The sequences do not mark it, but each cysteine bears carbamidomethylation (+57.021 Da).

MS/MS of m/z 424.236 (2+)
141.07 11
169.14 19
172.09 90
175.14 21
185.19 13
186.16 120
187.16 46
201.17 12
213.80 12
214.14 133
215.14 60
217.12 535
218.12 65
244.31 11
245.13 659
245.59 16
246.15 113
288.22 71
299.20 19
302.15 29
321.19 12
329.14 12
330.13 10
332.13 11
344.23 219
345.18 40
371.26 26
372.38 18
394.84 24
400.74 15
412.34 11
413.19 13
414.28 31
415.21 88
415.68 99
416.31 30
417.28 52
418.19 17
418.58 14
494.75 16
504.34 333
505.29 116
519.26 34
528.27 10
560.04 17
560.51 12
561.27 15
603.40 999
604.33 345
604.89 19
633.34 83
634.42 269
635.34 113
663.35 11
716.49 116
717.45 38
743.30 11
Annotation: 603.40 -> y5, 245.13 -> b2, 217.12 -> a2, 604.33 -> y5 M+1, 504.34 -> y4, 344.23 -> b3, 505.29 -> y4 M+1, 716.49 -> y6, 415.21 -> precursor-H2O++, 288.22 -> y2, 417.28 -> y3, 717.45 -> y6 M+1, 414.28 -> b4-NH3, 302.15 -> y5++, 175.14 -> y1, 418.19 -> y3 M+1
Possible sequences:
* MLVSEIR: 98%
PTMs: none
Theoretical neutral mass: 846.4633 Da
Share of listed intensity explained: 69%
Bonds covered: 6 of 6
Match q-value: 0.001
Stretches of unproven order: none

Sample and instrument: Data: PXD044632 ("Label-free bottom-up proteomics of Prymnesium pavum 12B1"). The sample is from Prymnesium parvum. Recorded for this sample: strain: 12B1; material: lyophilized cell pellet; extract: tryptic peptides (urea/SDS lysate). Cleaved with trypsin. MS2 spectra: CID, acquired on Orbitrap Fusion. Expect fragment mass errors of up to 0.5 m/z.